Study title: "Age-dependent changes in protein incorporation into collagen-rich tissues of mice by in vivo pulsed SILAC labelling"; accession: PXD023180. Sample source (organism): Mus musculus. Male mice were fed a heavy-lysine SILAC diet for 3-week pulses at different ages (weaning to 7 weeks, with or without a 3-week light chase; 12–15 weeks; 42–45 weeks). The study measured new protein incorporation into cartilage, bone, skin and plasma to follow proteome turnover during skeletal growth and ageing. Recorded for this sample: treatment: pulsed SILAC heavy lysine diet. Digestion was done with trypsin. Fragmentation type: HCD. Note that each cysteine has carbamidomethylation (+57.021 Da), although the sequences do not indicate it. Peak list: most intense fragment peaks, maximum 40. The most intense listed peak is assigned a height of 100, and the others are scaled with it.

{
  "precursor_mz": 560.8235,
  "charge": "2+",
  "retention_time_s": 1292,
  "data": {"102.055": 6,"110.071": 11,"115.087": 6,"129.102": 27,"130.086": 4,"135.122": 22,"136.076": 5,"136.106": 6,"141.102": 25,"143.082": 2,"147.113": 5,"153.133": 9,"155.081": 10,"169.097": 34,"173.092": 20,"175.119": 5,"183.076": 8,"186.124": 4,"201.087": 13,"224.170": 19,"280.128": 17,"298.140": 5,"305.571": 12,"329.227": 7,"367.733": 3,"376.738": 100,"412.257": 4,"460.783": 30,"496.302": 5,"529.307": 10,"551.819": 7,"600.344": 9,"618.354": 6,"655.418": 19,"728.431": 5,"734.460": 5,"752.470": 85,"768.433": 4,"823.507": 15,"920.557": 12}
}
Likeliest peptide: EAPAPPK[Label:13C(6)]AEAK[Label:13C(6)]
P(correct): 0.99
Monoisotopic mass: 1119.6327 Da
Error: -0.2 ppm
Protein match: Large ribosomal subunit protein uL23 (Rpl23a, P62751)
Protein positions: 8-18
Organism: Mus musculus
Precursor neutral mass: 1119.632 Da
Assignments: 153.133 (y1) | 224.170 (y2) | 655.418 (y6) | 752.470 (y7) | 376.738 (y7(2+)) | 823.507 (y8) | 412.257 (y8(2+)) | 920.557 (y9) | 460.783 (y9(2+)) | 496.302 (y10(2+)) | 201.087 (b2) | 298.140 (b3) | 768.433 (b8) | 135.122 (y1-18) | 136.106 (y1-17) | 734.460 (y7-18) | 367.733 (y7-18(2+)) | 183.076 (b2-18) | 280.128 (b3-18) | 102.055 (a1) | 173.092 (a2) | 551.819 (prec-18(2+)) | 141.102 (int AP-28) | 169.097 (int AP) | 329.227 (int PPK[Label:13C(6)]) | 529.307 (int PPK[Label:13C(6)]AE) | 600.344 (int PPK[Label:13C(6)]AEA)